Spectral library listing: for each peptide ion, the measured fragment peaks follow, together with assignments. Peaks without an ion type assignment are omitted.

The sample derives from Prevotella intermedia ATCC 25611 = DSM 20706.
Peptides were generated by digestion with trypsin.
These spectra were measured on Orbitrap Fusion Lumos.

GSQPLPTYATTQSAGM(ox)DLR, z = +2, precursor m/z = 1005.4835
1463.709  999 <y14-CH4SO>
1527.707  566 <y14>
288.203  447 <y2>
370.172  289 <b4>
183.149  262 <int. PL-CO>
1166.546  229 <y11>
1095.509  189 <y10>
765.358  183 <y7>
1031.511  182 <y10-CH4SO>
1102.548  182 <y11-CH4SO>
255.109  179 <b3-H2O>
273.119  178 <b3>
764.359  162 <y14^2>
1329.607  150 <y12>
1673.847  140 <y16-CH4SO>
994.462  131 <y9>
1265.610  121 <y12-CH4SO>
211.144  119 <int. PL>
893.417  97 <y8>
199.107  96 <int. PT>
433.208  86 <int. PTYA>
930.463  84 <y9-CH4SO>
362.171  77 <int. PTY>
175.119  76 <y1>
344.160  75 <int. PTY-H2O>
1366.657  74 <y13-CH4SO>
701.356  70 <y7-CH4SO>
181.097  69 <int. PT-H2O>
1737.841  68 <y16>
465.245  65 <b5-H2O>
607.286  63 <y5>
455.261  61 <a5>
352.161  61 <b4-H2O>
483.256  58 <b5>
1576.793  51 <y15-CH4SO>
1430.653  49 <y13>
136.075  48 <immonium Y>
171.113  48 <int. PT-CO>
127.050  47 <b2-H2O>
678.325  45 <y6>
755.852  41 <y14-NH3^2>
339.203  39 <int. QPL>
829.419  37 <y8-CH4SO>
Confidence: 99%

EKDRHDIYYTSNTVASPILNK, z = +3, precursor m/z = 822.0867
742.446  999 <y7>
584.377  841 <y5>
781.359  645 <b6>
136.075  579 <immonium Y>
671.409  569 <y6>
529.258  566 <b8^2>
841.515  559 <y8>
261.155  514 <y2>
374.240  503 <y3>
1057.505  402 <b8>
894.444  388 <b7>
1220.569  356 <b9>
610.789  355 <b9^2>
942.561  338 <y9>
129.102  320 <y1-H2O>
447.725  302 <b7^2>
1143.638  301 <y11>
1244.686  270 <y12>
520.251  268 <b8-H2O^2>
1056.606  259 <y10>
803.370  246 <b13-H2O^2>
812.374  225 <b13^2>
382.178  222 <b6-H2O^2>
652.307  220 <b10-H2O^2>
438.720  214 <b7-H2O^2>
661.313  214 <b10^2>
601.783  205 <b9-H2O^2>
1192.577  189 <a9>
211.143  181 <int. PI>
853.403  179 <b14-NH3^2>
1029.511  157 <a8>
244.129  156 <y2-NH3>
761.849  155 <b12^2>
147.112  154 <y1>
695.823  150 <b11-H2O^2>
1126.612  139 <y11-NH3>
391.183  138 <b6^2>
752.845  133 <b12-H2O^2>
183.149  127 <int. PI-CO>
1304.604  124 <b10-H2O isotope>
303.130  123 <int. TSN>
1303.608  123 <b10-H2O>
704.829  122 <b11^2>
298.176  117 <int. SPI>
369.213  115 <int. ASPI>
567.352  114 <y5-NH3>
438.271  114 <int. PILN>
324.228  104 <int. PIL>
Confidence: 99%